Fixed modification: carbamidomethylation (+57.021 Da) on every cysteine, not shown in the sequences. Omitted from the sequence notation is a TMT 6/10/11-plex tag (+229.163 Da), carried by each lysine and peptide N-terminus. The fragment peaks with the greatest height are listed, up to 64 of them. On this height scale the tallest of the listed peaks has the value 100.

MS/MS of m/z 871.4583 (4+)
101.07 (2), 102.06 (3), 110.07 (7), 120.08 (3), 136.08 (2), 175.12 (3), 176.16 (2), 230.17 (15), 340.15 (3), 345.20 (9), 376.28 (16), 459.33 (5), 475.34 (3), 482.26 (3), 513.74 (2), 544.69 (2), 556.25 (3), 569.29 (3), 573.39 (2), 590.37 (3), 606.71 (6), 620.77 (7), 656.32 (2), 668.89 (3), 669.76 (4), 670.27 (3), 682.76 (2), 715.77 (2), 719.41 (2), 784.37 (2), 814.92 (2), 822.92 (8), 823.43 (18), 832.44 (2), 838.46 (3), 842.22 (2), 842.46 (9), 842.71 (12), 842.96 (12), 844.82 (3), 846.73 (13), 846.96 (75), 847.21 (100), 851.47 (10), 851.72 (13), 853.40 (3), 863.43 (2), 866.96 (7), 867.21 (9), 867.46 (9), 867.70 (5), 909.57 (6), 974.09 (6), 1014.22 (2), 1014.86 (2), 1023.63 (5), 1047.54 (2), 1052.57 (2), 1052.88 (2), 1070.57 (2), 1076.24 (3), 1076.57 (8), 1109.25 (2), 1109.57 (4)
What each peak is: 101.07 [immonium Q] | 102.06 [immonium E] | 110.07 [immonium H] | 230.17 [intact tag] | 345.20 [b1] | 376.28 [y1] | 459.33 [y4^2+] | 482.26 [b2] | 544.69 [y8^3+] | 556.25 [b8-H3PO4^2+] | 569.29 [b3] | 573.39 [y6^2+] | 606.71 [y10^3+] | 620.77 [b9-H3PO4^2+] | 656.32 [b4] | 669.76 [b9^2+] | 682.76 [y12^3+] | 715.77 [y13^3+] | 784.37 [b5] | 844.82 [y16^3+] | 846.96 [precursor-H3PO4^4+] | 847.21 [precursor-H3PO4^4+ isotope] | 853.40 [b6-H3PO4] | 866.96 [precursor-H2O^4+] | 867.21 [precursor-NH3^4+] | 867.46 [precursor-NH3^4+ isotope] | 909.57 [y10^2+] | 974.09 [y11^2+] | 1023.63 [y12^2+]
Hits:
* DHSSQS(+79.97)EEEVVEGEKEVEALKK (95%)
Mods: phosphorylation on S6
Chemical formula: C135[13C]16H249N32[15N]4O54P
Calculated monoisotopic mass: 3481.8001 Da
Share of listed intensity explained: 65%
Order not fixed by the main ion series: G13-E14, K15-E16, V17-E18, A19-K21

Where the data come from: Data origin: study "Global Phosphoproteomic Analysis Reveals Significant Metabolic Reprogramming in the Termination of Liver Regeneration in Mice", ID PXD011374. Source organism: Mus musculus. enzyme=trypsin. Fragmentation by HCD; spectra measured on Q Exactive Plus.